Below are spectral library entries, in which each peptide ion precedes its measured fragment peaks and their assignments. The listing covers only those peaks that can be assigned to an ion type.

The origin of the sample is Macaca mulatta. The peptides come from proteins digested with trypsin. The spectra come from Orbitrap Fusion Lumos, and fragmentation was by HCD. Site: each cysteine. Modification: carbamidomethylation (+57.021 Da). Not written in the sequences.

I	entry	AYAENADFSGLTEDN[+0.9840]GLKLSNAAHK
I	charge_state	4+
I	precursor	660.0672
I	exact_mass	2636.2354
mz,rel. int.,annotation
201.088,85,internal AE
201.123,172,internal LS
207.113,734,a_2
235.108,582,b_2
284.173,91,y_2
306.147,91,b_3
315.130,118,internal AEN
355.206,99,y_3
577.320,174,y_11²⁺
603.244,90,b_6-NH3
626.327,91,y_12-NH3²⁺
627.321,116,y_6
634.834,262,y_12²⁺
699.354,296,y_13²⁺
735.295,313,b_7
740.407,185,y_7
740.870,150,y_14-H2O²⁺
749.880,999,y_14²⁺
806.420,115,y_15²⁺
825.924,183,y_16-H2O²⁺
834.932,488,y_16²⁺
835.434,554,y_16²⁺+i
868.493,86,y_8
878.448,321,y_17²⁺
951.989,136,y_18²⁺
1026.420,147,b_10
1038.606,106,y_10
$$$$
Certainty: 0.98